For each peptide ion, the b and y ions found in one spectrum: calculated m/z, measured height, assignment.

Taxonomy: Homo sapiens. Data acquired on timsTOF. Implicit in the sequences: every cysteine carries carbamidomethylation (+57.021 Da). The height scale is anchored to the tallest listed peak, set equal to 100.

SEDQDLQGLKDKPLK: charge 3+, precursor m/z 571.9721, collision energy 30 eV
332.109/62.7 "b3"
485.345/79.6 "y4"
570.361/59.1 "y10++"
600.372/55.6 "y5"
627.874/25.3 "y11++"
691.904/31.7 "y12++"
728.466/34.5 "y6"
749.417/100.0 "y13++"
898.572/24.6 "y8"
1026.631/35.9 "y9"
1139.715/31.0 "y10"

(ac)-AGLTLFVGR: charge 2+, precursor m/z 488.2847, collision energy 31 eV
284.160/9.3 "b3"
331.209/44.7 "y3"
385.208/34.5 "b4"
478.277/54.9 "y4"
498.292/27.4 "b5"
591.361/96.5 "y5"
692.409/100.0 "y6"
805.493/50.0 "y7"
862.515/38.1 "y8"

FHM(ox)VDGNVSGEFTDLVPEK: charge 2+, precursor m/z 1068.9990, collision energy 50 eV
285.135/62.5 "b2"
373.208/93.8 "y3"
432.170/97.9 "b3"
472.277/87.5 "y4"
646.265/100.0 "b5"
700.388/82.3 "y6"
817.330/43.8 "b7"
916.398/34.4 "b8"
948.504/30.2 "y8"
1134.568/55.2 "y10"
1221.600/19.8 "y11"

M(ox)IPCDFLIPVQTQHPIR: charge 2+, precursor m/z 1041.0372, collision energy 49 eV
261.127/100.0 "b2"
522.315/25.9 "y4"
650.373/26.5 "y5"
780.305/45.2 "b6"
879.480/16.3 "y7"
893.390/28.3 "b7"
1006.474/38.0 "b8"
1075.601/36.7 "y9"
1188.685/15.7 "y10"
1431.701/50.6 "b12"

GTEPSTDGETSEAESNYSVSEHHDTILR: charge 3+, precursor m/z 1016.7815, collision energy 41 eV
288.203/70.7 "y2"
688.278/64.1 "b7"
754.421/90.2 "y6"
929.440/100.0 "y16++"
1020.522/85.9 "y8"

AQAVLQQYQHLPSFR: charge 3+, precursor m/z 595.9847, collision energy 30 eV
271.140/57.9 "b3"
506.272/100.0 "y4"
588.301/4.9 "y9++"
611.351/23.3 "b6"
619.356/22.9 "y5"
652.331/43.5 "y10++"
708.873/35.9 "y11++"
739.410/13.0 "b7"
756.415/4.0 "y6"
758.407/37.7 "y12++"
793.926/42.2 "y13++"
1047.537/48.4 "y8"
1175.596/4.9 "y9"

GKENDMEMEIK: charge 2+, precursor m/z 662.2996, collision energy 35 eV
315.166/92.9 "b3"
520.280/100.0 "y4"
544.236/88.8 "b5"
675.277/30.6 "b6"
895.390/22.4 "y7"
1009.433/23.5 "y8"
1064.402/47.9 "b9"
1138.475/24.5 "y9"
1177.486/51.0 "b10"